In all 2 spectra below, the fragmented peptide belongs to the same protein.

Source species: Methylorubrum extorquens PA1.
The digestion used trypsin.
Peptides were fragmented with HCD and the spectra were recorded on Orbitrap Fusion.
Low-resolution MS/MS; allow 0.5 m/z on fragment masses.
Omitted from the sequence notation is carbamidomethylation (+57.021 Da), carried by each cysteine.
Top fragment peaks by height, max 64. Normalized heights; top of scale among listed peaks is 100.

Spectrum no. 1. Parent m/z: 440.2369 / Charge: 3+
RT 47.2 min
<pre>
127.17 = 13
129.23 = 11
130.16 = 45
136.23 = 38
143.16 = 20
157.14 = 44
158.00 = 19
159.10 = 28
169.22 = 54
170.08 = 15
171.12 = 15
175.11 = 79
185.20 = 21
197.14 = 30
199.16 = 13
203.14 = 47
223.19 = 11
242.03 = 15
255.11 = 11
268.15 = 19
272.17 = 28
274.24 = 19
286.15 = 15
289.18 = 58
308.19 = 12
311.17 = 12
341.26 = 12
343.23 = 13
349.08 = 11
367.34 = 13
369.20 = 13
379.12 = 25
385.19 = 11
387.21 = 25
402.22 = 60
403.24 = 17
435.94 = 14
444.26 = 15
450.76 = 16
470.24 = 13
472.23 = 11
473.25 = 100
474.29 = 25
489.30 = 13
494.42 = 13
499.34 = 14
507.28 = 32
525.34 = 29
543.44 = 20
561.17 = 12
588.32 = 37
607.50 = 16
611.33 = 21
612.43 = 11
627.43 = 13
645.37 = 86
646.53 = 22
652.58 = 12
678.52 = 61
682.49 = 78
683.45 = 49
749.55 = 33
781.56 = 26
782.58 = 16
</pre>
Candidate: TTTTVGLGDALNR
Confidence: 99%
Could also be: none
Fragment matches: 157.14 (y1-H2O), 175.11 (y1), 203.14 (b2), 272.17 (y2-NH3 or b6-H2O++), 286.15 (b3-H2O), 289.18 (y2), 385.19 (y3-NH3), 387.21 (b4-H2O), 402.22 (y3), 403.24 (y3 13C), 473.25 (y4), 474.29 (y4 13C), 588.32 (y5), 645.37 (y6), 646.53 (y6 13C)

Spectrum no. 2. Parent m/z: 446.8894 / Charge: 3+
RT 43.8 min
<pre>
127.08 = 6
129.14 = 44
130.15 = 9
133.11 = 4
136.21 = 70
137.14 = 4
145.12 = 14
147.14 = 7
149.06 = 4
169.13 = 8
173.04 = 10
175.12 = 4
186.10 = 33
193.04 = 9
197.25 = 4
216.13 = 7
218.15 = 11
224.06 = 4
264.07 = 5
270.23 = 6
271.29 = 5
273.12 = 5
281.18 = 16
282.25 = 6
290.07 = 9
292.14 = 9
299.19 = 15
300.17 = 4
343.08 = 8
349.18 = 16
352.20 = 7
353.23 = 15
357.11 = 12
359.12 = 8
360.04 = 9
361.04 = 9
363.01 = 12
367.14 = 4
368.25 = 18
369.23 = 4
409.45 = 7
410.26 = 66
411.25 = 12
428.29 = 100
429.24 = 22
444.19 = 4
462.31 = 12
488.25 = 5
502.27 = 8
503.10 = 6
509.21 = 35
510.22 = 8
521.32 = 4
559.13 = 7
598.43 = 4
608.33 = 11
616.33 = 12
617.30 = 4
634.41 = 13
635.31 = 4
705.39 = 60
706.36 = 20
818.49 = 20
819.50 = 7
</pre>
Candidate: DGYGKLPVCMAK
Confidence: 99%
Could also be: none
Fragment matches: 129.14 (y1-H2O), 136.21 (imm Y), 145.12 (a2), 147.14 (y1), 173.04 (b2), 175.12 (y3++), 218.15 (y2), 349.18 (y3), 353.23 (y6++), 502.27 (y9++), 509.21 (y4), 510.22 (y4 13C), 521.32 (b5), 608.33 (y5), 616.33 (b6-H2O), 634.41 (b6), 635.31 (b6 13C), 705.39 (y6), 706.36 (y6 13C), 818.49 (y7), 819.50 (y7 13C)

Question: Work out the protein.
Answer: Formate--tetrahydrofolate ligase (fhs, A9VZT0).

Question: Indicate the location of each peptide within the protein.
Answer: TTTTVGLGDALNR (72-84), DGYGKLPVCMAK (478-489).

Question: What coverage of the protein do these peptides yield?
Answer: 25 of 557 residues; coverage 4%.